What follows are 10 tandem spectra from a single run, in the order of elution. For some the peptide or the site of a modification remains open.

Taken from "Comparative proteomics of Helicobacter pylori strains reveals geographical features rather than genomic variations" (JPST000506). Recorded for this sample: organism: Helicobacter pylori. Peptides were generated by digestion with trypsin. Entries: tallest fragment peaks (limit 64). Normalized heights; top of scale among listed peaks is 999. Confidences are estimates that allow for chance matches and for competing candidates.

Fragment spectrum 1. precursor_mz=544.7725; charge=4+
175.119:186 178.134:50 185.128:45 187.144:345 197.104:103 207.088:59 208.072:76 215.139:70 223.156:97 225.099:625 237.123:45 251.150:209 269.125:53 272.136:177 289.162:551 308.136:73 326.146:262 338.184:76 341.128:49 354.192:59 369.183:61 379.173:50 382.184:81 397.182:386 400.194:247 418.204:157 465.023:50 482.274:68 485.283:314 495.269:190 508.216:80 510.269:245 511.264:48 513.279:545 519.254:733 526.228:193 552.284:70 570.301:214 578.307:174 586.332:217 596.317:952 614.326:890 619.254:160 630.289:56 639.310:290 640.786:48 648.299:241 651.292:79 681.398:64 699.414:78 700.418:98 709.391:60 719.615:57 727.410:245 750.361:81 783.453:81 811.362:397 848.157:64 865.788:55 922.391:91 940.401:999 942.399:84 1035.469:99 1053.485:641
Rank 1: (+57.02)-ERGITIATSHIEYETENR [0.75]; else none of these [0.25]
Assignments:
- y1, 175.119
- int IA, 185.128
- int IT-CO, 187.144
- int SH-CO, 197.104
- int SH-H2O, 207.088
- int IT, 215.139
- int HI-CO, 223.156
- int SH, 225.099
- int HI, 251.150
- y2-NH3, 272.136
- y2, 289.162
- b2-NH3, 326.146
- int SHI, 338.184
- b3-H2O, 382.184
- int ATSH, 397.182
- b3, 400.194
- y3, 418.204
- a4, 485.283
- b4-H2O, 495.269
- b4, 513.279
- y4, 519.254
- a5, 586.332
- b5-H2O, 596.317
- b5, 614.326
- y5-H2O, 630.289
- y5, 648.299
- a6, 699.414
- b6, 727.410
- y6, 811.362
- y7-H2O, 922.391
- y7, 940.401
- y8-H2O, 1035.469
- y8, 1053.485

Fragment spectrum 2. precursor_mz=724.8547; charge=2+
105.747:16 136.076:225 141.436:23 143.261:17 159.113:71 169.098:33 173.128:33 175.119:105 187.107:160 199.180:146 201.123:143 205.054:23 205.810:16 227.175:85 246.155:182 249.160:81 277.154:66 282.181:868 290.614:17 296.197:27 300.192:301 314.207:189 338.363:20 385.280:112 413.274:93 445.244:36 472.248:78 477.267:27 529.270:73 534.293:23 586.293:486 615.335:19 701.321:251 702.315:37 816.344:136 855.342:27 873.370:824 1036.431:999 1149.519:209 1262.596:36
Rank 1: VSLLYGDN(+0.98)GGPEAR [0.99]
Taxon: Helicobacter pylori
Assignments:
- imm(Y), 136.076
- a2, 159.113
- b2-H2O, 169.098
- int SL-CO, 173.128
- y1, 175.119
- b2, 187.107
- int LL-CO, 199.180
- int SL, 201.123
- int LL, 227.175
- y2, 246.155
- int LY-CO, 249.160
- int LY, 277.154
- b3-H2O, 282.181
- int SLL-H2O, 296.197
- b3, 300.192
- int SLL, 314.207
- a4, 385.280
- b4, 413.274
- y4, 472.248
- int SLLY, 477.267
- y5, 529.270
- y6, 586.293
- y7, 701.321
- y8, 816.344
- y9, 873.370
- y10, 1036.431
- y11, 1149.519
- y12, 1262.596

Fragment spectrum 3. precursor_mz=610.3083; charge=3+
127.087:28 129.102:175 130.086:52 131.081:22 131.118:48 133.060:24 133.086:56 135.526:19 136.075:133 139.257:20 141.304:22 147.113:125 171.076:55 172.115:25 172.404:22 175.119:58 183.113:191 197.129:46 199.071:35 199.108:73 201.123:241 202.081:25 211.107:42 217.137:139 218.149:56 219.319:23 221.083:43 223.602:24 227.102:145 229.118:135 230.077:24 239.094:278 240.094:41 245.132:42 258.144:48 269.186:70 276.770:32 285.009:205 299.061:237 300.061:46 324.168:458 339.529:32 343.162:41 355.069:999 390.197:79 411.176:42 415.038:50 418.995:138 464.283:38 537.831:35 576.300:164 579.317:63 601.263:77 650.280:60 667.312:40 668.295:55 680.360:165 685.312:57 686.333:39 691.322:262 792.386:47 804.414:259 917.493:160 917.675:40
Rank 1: EVLDNNPEIIDSVNEK with an M+1 precursor [0.90]
Assignments:
- y1-H2O, 129.102
- y1-NH3, 130.086
- y1, 147.113
- a2, 201.123
- b2-H2O, 211.107
- b2, 229.118
- y2-H2O, 258.144
- int LDN, 343.162
- y3, 390.197
- y5, 576.300
- b6-H2O, 667.312
- b6-NH3, 668.295
- b6, 685.312
- y12++, 686.333
- y6, 691.322
- y7, 804.414
- y8, 917.493

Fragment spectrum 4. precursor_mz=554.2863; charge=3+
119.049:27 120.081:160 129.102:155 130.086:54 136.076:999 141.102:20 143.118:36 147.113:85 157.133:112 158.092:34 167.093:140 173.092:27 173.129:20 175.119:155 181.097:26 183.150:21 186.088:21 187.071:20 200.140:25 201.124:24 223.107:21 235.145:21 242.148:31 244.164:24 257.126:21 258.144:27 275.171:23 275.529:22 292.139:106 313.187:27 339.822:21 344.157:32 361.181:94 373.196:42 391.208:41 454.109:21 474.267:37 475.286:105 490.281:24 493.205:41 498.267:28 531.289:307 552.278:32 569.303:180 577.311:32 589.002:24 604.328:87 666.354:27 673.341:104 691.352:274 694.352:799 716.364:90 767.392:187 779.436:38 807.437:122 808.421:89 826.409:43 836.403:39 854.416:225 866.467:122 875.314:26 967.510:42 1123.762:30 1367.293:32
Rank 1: (+57.02)-HPVVSNYIYGLGER [0.40]; else H(+57.02)PVVSNYIYGLGER [0.30]; else none of these [0.30]
Assignments (top candidate):
- imm(Y), 136.076
- y1-NH3, 158.092
- a1, 167.093
- y1, 175.119
- y3++, 181.097
- int GE, 187.071
- b2, 292.139
- y3-NH3, 344.157
- y3, 361.181
- b3-H2O, 373.196
- b3, 391.208
- y4, 474.267
- b4, 490.281
- y5, 531.289
- b5, 577.311
- b6-H2O, 673.341
- b6, 691.352
- y6, 694.352
- y7, 807.437
- b7-H2O, 836.403
- b7, 854.416
- b8, 967.510

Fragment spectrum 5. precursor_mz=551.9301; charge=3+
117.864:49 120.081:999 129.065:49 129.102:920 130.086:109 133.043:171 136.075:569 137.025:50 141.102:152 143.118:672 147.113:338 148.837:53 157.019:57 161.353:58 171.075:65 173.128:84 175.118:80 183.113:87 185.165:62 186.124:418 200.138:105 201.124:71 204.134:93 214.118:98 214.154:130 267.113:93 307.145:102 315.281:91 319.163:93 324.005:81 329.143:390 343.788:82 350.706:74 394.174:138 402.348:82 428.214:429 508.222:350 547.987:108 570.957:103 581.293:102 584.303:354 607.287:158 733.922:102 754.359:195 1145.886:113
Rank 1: (+57.02)-VGDVVGVGC(+57.02)FVNSC(+57.02)K [0.75]; else none of these [0.25]
Assignments:
- imm(F), 120.081
- a1, 129.102
- y1-NH3, 130.086
- imm(C(cam)), 133.043
- y1, 147.113
- a2, 186.124
- b2, 214.118
- y2, 307.145
- b3, 329.143
- y3, 394.174
- b4, 428.214
- y4, 508.222
- b6, 584.303
- y5, 607.287
- y6, 754.359

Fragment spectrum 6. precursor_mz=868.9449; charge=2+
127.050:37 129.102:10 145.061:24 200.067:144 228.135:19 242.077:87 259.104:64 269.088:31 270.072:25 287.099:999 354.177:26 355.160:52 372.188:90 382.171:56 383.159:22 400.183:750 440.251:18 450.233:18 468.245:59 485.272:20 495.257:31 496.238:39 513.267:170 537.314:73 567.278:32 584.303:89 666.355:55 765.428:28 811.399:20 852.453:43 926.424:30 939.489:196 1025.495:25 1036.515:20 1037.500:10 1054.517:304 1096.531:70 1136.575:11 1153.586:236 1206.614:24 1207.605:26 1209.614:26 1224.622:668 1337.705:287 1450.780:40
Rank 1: D(+57.02)NLIAVDSSVESFRK [0.45]; else (+57.02)-DNLIAVDSSVESFRK [0.20]; else none of these [0.35]
Assignments (top candidate):
- y1-H2O, 129.102
- a1, 145.061
- int NL, 228.135
- a2, 259.104
- b2-H2O, 269.088
- b2-NH3, 270.072
- b2, 287.099
- a3, 372.188
- b3-H2O, 382.171
- b3-NH3, 383.159
- b3, 400.183
- a4, 485.272
- b4-H2O, 495.257
- b4-NH3, 496.238
- b4, 513.267
- y4, 537.314
- b5-NH3, 567.278
- b5, 584.303
- y5, 666.355
- y6, 765.428
- y7, 852.453
- y8, 939.489
- y9-H2O, 1036.515
- y9, 1054.517
- y10, 1153.586
- y11-H2O, 1206.614
- y11-NH3, 1207.605
- y11, 1224.622
- y12, 1337.705
- y13, 1450.780

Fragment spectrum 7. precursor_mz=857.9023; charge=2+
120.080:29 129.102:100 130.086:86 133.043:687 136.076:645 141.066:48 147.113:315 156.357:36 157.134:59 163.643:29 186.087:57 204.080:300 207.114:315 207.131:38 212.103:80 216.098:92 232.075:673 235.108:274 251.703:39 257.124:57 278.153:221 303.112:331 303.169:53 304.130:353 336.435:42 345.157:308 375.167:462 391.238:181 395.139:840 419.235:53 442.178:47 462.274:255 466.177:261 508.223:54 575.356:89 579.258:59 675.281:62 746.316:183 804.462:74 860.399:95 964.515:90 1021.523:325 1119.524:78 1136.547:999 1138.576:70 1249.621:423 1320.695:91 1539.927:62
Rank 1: YAC(+57.02)ALN(+0.98)GC(+57.02)TQLALMK [0.90]
Taxon: Helicobacter pylori
Assignments:
- y1-H2O, 129.102
- y1-NH3, 130.086
- imm(C(cam)), 133.043
- imm(Y), 136.076
- y1, 147.113
- int AC(+57.02)-CO, 204.080
- a2, 207.114
- int AC(+57.02), 232.075
- b2, 235.108
- y2, 278.153
- int AC(+57.02)A, 303.112
- int C(+57.02)AL, 345.157
- y3, 391.238
- b3, 395.139
- y4, 462.274
- b4, 466.177
- y5, 575.356
- b5, 579.258
- y7, 804.462
- y9, 1021.523
- y10-NH3, 1119.524
- y10, 1136.547
- y11, 1249.621

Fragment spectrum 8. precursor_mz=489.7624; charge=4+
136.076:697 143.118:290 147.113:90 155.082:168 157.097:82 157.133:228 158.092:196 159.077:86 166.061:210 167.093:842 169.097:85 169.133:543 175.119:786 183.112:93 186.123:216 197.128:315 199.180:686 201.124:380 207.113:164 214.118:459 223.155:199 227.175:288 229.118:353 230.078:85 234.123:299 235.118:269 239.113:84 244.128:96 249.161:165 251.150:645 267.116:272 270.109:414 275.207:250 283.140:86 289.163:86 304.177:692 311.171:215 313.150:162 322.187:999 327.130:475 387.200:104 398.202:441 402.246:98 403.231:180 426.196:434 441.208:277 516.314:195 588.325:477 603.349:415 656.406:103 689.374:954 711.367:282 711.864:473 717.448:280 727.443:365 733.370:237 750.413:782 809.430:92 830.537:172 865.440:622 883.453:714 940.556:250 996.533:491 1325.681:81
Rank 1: GGVALHPGDGVIH(+57.02)TWLNR [0.75]; else none of these [0.25]
Assignments:
- y1-NH3, 158.092
- y1, 175.119
- a3, 186.123
- b3, 214.118
- int GDG, 230.078
- int PGD, 270.109
- y2, 289.163
- int ALH, 322.187
- int PGDG, 327.130
- y3, 402.246
- int PGDGV, 426.196
- y4, 588.325
- b8, 689.374
- y12++, 711.367
- y12++ 13C, 711.864
- y6-H2O, 865.440
- y6, 883.453
- y7, 996.533

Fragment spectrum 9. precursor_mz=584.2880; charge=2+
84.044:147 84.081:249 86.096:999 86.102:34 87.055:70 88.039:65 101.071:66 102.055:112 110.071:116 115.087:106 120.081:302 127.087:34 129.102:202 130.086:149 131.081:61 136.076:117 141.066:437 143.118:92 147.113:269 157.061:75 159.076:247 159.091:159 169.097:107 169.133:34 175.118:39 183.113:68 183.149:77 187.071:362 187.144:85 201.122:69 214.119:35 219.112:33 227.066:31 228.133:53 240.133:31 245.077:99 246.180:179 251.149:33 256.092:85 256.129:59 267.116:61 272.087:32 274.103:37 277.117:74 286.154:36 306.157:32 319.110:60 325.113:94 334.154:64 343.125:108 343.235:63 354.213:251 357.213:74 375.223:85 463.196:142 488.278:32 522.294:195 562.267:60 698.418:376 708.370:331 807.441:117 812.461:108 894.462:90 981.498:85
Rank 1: AN(+0.98)SSVWFEVK [0.98]
Assignments:
- imm(E-H2O), 84.044
- imm(K-NH3), 84.081
- imm(E), 102.055
- imm(F), 120.081
- y1-H2O, 129.102
- y1-NH3, 130.086
- y1, 147.113
- a2, 159.076
- imm(W), 159.091
- b2, 187.071
- y2, 246.180
- b3-H2O, 256.092
- b3, 274.103
- b4-H2O, 343.125
- y3-H2O, 357.213
- y3, 375.223
- int WFE, 463.196
- y4, 522.294
- int VWFE, 562.267
- y5, 708.370
- y6, 807.441
- y7, 894.462
- y8, 981.498

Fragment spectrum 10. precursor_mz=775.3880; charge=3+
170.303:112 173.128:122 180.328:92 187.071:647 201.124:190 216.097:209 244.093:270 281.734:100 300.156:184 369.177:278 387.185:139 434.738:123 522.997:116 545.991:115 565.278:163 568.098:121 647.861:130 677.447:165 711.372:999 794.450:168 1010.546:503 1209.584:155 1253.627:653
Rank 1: GELSINEQSLN(+0.98)QWLGGHEAIK [0.60]; else GELSINEQSLNQ(+0.98)WLGGHEAIK [0.20]; else GELSIN(+0.98)EQSLNQWLGGHEAIK [0.05]
Taxon: Helicobacter pylori
Assignments (top candidate):
- int LS-CO, 173.128
- b2, 187.071
- int LS, 201.124
- int QS, 216.097
- int NE, 244.093
- b3, 300.156
- b4-H2O, 369.177
- b4, 387.185
- y7, 711.372
- y9, 1010.546
- y11, 1253.627